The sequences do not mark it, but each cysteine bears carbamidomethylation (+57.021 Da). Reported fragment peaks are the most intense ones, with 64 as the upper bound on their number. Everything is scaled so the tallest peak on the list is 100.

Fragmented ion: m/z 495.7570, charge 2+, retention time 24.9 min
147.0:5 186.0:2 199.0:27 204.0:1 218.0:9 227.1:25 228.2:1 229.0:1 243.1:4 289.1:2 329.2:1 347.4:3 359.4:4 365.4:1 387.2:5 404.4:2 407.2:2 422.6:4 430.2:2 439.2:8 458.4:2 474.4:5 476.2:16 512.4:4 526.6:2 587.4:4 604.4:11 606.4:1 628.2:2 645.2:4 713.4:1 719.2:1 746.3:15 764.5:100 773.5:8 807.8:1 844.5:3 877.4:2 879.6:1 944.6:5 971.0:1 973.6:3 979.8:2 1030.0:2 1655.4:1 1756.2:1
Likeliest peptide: ILCQEEAK (confidence 0.99)
Mods: only the fixed ones
Chemical formula: C41H71N11O15S
Theoretical neutral mass: 989.4852 Da
Error: +14.4 ppm
Intensity explained: 80%
Bonds covered: 7 of 7
Source protein: Ferritin-like domain-containing protein (dnl_45100, A0A975BBA7)
Location: 130-137
Species: Desulfonema limicola
Neutral mass: 989.499 Da
Order not fixed by the main ion series: none
Matched peaks: 147.0 is y1, 199.0 is a2, 218.0 is y2, 227.1 is b2, 347.4 is y3, 359.4 is a3, 387.2 is b3, 439.2 is y7++, 458.4 is y4-H2O, 476.2 is y4, 587.4 is y5-NH3, 604.4 is y5, 746.3 is y6-H2O, 764.5 is y6, 773.5 is b6, 844.5 is b7, 877.4 is y7

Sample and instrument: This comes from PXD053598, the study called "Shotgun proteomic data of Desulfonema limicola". Sample source (organism): Desulfonema limicola str. Jadebusen. Cell pellets lysed in urea/thiourea buffer, reduced, alkylated, trypsin in-solution digest; 1 µg peptides on nanoRSLC trap plus 25 cm C18 column, 240-min gradient, captive spray ESI positive, amaZon speed ETD ion trap, top-20 MS/MS. Sample details: strain: Jadebusen; material: cells; extract: whole-cell urea/thiourea lysate, tryptic in-solution digest (shotgun). Protease used: trypsin. Acquisition was done on Bruker Daltonics amaZon series. Fragment masses are of low resolution, good to about 0.5 m/z.